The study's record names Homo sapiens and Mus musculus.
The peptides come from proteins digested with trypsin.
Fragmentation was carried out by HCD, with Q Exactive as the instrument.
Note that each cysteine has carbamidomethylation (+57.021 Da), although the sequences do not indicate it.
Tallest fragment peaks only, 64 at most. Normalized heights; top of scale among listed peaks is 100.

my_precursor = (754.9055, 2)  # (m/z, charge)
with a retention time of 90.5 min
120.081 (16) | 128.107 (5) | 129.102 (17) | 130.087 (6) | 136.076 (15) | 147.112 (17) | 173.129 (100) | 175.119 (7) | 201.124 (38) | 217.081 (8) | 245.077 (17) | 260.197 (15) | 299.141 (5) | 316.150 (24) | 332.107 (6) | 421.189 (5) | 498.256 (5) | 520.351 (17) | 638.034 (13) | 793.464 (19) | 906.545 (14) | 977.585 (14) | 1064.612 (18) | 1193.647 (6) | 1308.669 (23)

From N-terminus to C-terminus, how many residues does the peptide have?
The peptide is 13 residues long.

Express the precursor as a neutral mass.
Mass (neutral) 1507.796 Da, computed as (m/z − 1.00728) × 2.

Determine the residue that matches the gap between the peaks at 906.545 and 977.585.
The interval measures 71.040 and matches alanine (A), residue mass 71.037.

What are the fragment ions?
147.112 (y1), 260.197 (y2), 520.351 (y4), 793.464 (y6), 906.545 (y7), 977.585 (y8), 1064.612 (y9), 1193.647 (y10), 1308.669 (y11), 201.124 (b2), 316.150 (b3), 129.102 (y1-H2O), 130.087 (y1-NH3), 173.129 (a2), 217.081 (int(ES)), 245.077 (int(DE)), 332.107 (int(DES)), 421.189 (int(CIF)), 120.081 (Imm-F)

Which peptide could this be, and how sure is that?
1. SLDESALCIFILK	very high, 99%